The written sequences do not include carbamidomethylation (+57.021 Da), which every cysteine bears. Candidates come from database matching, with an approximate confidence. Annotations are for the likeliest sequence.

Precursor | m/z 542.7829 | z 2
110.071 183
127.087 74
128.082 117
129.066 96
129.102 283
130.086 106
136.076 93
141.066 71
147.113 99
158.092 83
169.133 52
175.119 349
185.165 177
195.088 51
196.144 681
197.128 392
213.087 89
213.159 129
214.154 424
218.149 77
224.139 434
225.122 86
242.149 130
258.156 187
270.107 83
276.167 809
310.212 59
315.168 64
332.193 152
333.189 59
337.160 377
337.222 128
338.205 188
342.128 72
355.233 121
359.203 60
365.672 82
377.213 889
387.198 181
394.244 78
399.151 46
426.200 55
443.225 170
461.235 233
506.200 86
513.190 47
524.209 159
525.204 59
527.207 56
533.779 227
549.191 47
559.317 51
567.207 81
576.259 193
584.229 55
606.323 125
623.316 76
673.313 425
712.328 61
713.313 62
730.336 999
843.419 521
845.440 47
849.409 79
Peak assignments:
| m/z | ion |
|---|---|
| 129.10 | y1-H2O |
| 130.09 | y1-NH3 |
| 147.11 | y1 |
| 213.09 | int. PD |
| 214.15 | a2 |
| 218.15 | y2 |
| 224.14 | b2-H2O |
| 225.12 | b2-NH3 |
| 242.15 | b2 |
| 270.11 | int. GPD |
| 315.17 | y3-NH3 |
| 332.19 | y3 |
| 337.16 | y6(2+) |
| 337.22 | b3-H2O |
| 338.21 | b3-NH3 |
| 342.13 | int. PDE |
| 355.23 | b3 |
| 365.67 | y7(2+) |
| 394.24 | b4-H2O |
| 399.15 | int. GPDE |
| 443.23 | y4-H2O |
| 461.24 | y4 |
| 527.21 | int. PDENA |
| 533.78 | p-H2O(2+) |
| 576.26 | y5 |
| 606.32 | b6-H2O |
| 673.31 | y6 |
| 712.33 | y7-H2O |
| 713.31 | y7-NH3 |
| 730.34 | y7 |
| 843.42 | y8 |
| 849.41 | b8-H2O |
What it could be:
1. QLLGPDENAK (confident)
Formula: C46H77N13O17
Theoretical neutral mass: 1083.5560 Da
Bonds covered: 8 of 9
Protein match: Tyrosine-protein phosphatase non-receptor type 6 (PTPN6, P29350)
Protein's organism: Homo sapiens
Neutral mass: 1083.551 Da
Order not fixed by the main ion series: Q1-L2

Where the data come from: The sample was taken from Homo sapiens. Fragmented by HCD.